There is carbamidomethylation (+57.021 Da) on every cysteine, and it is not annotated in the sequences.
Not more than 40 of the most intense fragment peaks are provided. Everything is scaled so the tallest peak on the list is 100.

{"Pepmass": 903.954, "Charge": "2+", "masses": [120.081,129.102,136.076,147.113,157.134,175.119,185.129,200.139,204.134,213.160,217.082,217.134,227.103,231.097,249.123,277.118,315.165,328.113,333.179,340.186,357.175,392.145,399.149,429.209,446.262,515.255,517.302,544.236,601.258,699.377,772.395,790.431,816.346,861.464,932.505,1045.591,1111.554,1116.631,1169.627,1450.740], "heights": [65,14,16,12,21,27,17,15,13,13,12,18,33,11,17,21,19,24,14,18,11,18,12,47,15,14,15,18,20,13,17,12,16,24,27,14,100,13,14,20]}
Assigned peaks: y1 +R (175.119), y5 (515.255), y7 +LA (699.377), y10 +PWE (1111.554), y13 +PEL (1450.740), b2 +AL (185.129), b4 +GD (357.175), a2 (157.134), PEL internal (340.186), GDPE internal (399.149)
Shortlist:
#1 ALGDPELPWELAGPADR (prob. 90%)
Modified residues: none | Calculated mass: 1805.8948 Da | Matched intensity: 30% | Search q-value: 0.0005 | Measured neutral mass: 1805.893 Da | Stretches of unproven order: A1-L2, G3-D4, P5-L7, P8-E10, L11-A12, G13-D16

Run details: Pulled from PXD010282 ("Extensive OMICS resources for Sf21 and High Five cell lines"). The study covers Spodoptera frugiperda and Trichoplusia ni. Enzyme used for proteolysis: trypsin. These are deconvoluted peaks, so an ion of higher charge, the precursor included, can appear at its 1+ m/z.